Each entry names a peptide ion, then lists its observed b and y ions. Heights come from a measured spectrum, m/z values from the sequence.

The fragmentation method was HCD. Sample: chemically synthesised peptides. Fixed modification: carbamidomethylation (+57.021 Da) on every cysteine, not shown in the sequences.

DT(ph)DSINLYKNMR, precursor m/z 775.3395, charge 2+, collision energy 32
175.1190	140	y1
306.1594	50	y2
420.2024	240	y3
469.7475	120	y7 2+
499.1072	50	b4
526.2895	80	y8 2+
548.2973	370	y4
569.8055	390	y9 2+
627.3190	120	y10 2+
711.3607	719	y5
717.8260	340	y11 2+
824.4447	350	y6
938.4877	999	y7
1051.5717	250	y8
1138.6038	160	y9
1253.6307	60	y10

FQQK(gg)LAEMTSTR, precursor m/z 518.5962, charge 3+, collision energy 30
175.1190	210	y1
232.6268	30	y4 2+
276.1343	360	b2
276.1666	170	y2
298.1471	90	y5 2+
363.1987	420	y3
404.1928	140	b3
415.7296	50	b6 2+
464.2463	999	y4
595.2868	969	y5
596.2950	230	b9 2+
639.8271	70	y10 2+
646.3307	190	b4
724.3294	969	y6
759.4148	60	b5
795.3665	629	y7
830.4519	60	b6
908.4506	200	y8
959.4945	90	b7

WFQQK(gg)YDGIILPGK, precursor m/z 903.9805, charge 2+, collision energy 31
147.1128	80	y1
204.1343	120	y2
301.1870	999	y3
334.1550	70	b2
414.2711	200	y4
462.2136	60	b3
527.3552	40	y5
590.2722	30	b4
640.8066	20	b9 2+
697.4607	50	y7
737.4066	10	y12 2+
812.4876	40	y8
832.4100	30	b5
975.5510	80	y9
1110.5004	20	b7
1167.5217	10	b8
1217.6888	40	y10
1280.6058	40	b9
1345.7474	20	y11
1393.6899	30	b10
1473.8060	20	y12
1506.7739	30	b11

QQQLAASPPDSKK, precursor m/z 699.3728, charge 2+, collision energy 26
147.1128	70	y1
257.1244	330	b2
275.2078	30	y2
362.2398	190	y3
385.1830	200	b3
498.2671	100	b4
569.3042	100	b5
571.3142	40	y11 2+
574.3195	60	y5
626.3200	100	b12 2+
635.3435	40	y12 2+
640.3413	110	b6
671.3723	999	y6
727.3734	130	b7
758.4043	609	y7
829.4414	689	y8
900.4785	919	y9
1013.5626	400	y10
1141.6212	350	y11

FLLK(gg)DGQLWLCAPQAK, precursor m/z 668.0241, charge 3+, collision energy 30
147.1128	60	y1
218.1499	70	y2
261.1598	420	b2
337.6682	40	y6 2+
346.2085	20	y3
374.2438	40	b3
394.2102	70	y7 2+
394.7187	20	b6 2+
443.2613	709	y4
458.7480	20	b7 2+
487.2498	60	y8 2+
514.2984	320	y5
515.2900	100	b8 2+
608.3297	40	b9 2+
616.3817	50	b4
664.8717	10	b10 2+
674.3290	999	y6
731.4086	40	b5
780.4056	20	b12 2+
787.4131	799	y7
788.4301	290	b6
814.9143	80	y13 2+
871.4564	150	y14 2+
916.4887	150	b7
928.4798	30	b15 2+
973.4924	370	y8
1029.5728	210	b8
1086.5764	90	y9
1215.6521	60	b9
1271.6565	30	y11
1328.7361	10	b10
1386.6835	50	y12

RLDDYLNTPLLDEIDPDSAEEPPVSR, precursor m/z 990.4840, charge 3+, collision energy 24
175.1190	10	y1
262.1510	160	y2
278.1661	120	y5 2+
385.2194	10	b3
458.2722	50	y4
496.2458	50	b8 2+
500.2463	10	b4
544.7722	20	b9 2+
555.3250	999	y5
592.2831	649	y11 2+
601.3142	60	b10 2+
649.7966	130	y12 2+
657.8563	90	b11 2+
663.3097	60	b5
684.3675	160	y6
706.3386	70	y13 2+
715.3698	100	b12 2+
776.3937	170	b6
779.8910	240	b13 2+
813.4101	200	y7
836.4330	70	b14 2+
884.4472	130	y8
890.4366	160	b7
893.9465	100	b15 2+
942.4729	30	b16 2+
971.4792	110	y9
989.9838	160	y18 2+
991.4843	629	b8
1040.5077	40	y19 2+
1043.5024	10	b18 2+
1079.0210	50	b19 2+
1086.5062	50	y10
1143.5422	50	b20 2+
1183.5590	739	y11
1201.6212	230	b10
1208.0636	130	b21 2+
1298.5859	500	y12
1314.7052	170	b11
1411.6699	100	y13
1429.7322	80	b12
1540.7125	30	y14
1558.7748	120	b13
1655.7395	60	y15
1671.8589	110	b14
1786.8857	200	b15

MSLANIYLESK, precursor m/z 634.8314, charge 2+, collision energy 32
147.1128	110	y1
219.0798	589	b2
234.1448	450	y2
332.1638	270	b3
363.1874	270	y3
403.2010	70	b4
476.2715	420	y4
517.2439	50	b5
525.7951	20	y9 2+
630.3279	20	b6
639.3348	839	y5
752.4189	320	y6
866.4618	789	y7
937.4989	999	y8
1050.5830	390	y9
1137.6150	500	y10

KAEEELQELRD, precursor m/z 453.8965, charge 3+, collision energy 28
134.0448	30	y1
200.1394	30	b2
290.1459	150	y2
294.1372	30	b5 2+
329.1819	60	b3
330.6692	70	y5 2+
350.6792	30	b6 2+
387.2112	50	y6 2+
403.2299	390	y3
458.2245	150	b4
532.2725	999	y4
587.2672	979	b5
613.8224	20	b10 2+
660.3311	619	y5
700.3512	380	b6
773.4152	30	y6
828.4098	50	b7
957.4524	10	b8

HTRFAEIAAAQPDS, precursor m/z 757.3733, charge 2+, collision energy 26
221.0768	50	y2
239.1139	20	b2
318.1296	999	y3
428.2272	20	b7 2+
446.1881	70	y4
463.7458	80	b8 2+
499.2643	290	b9 2+
534.7829	240	b10 2+
542.2834	50	b4
588.2624	20	y6
598.8122	460	b11 2+
647.3386	90	b12 2+
659.2995	30	y7
704.8521	100	b13 2+
742.3631	50	b6
855.4471	80	b7
926.4843	90	b8
997.5214	110	b9
1068.5585	220	b10
1196.6171	669	b11
1275.6328	10	y12
1293.6698	30	b12